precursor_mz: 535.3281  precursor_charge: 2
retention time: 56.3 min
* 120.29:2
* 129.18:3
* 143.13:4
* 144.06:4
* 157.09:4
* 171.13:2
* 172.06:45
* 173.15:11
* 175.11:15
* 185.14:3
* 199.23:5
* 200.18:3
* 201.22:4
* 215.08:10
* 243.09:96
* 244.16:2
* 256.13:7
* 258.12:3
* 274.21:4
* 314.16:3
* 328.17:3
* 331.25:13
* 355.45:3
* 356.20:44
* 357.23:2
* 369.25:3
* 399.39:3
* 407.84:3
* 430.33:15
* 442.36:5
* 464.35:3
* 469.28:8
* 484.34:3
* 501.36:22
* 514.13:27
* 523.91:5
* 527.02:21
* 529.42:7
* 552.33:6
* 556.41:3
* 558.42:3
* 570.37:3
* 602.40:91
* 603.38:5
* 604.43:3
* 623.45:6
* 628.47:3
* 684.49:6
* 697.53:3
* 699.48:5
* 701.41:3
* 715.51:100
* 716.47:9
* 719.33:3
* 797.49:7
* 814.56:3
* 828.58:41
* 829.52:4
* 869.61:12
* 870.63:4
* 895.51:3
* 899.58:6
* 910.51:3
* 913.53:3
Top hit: TRLAVSGPIR
Estimated confidence: 0.90
Elemental formula: C46H84N16O13; Calculated mass: 1068.6404 Da; Bond coverage: 4 of 9; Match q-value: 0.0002; Protein match: Receptor activity modifying protein 1 (Ramp1, Q8VII7); Species: Mus musculus; Observed mass: 1068.642 Da; Order not shown by the fragments: T1-R2, A4-V5, S6-I9
Marked peaks:
175.11,y1+
258.12,b2+
529.42,y5+
699.48,y7+
895.51,b9+

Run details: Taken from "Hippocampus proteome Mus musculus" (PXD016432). The material is from Mus musculus. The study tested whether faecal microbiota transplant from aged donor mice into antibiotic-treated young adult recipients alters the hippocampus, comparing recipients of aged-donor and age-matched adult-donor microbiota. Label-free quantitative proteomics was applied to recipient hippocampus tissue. The digesting enzyme was trypsin. Fragmentation: HCD; instrument: Orbitrap Fusion ETD. Fragment m/z values are accurate only to about 0.5.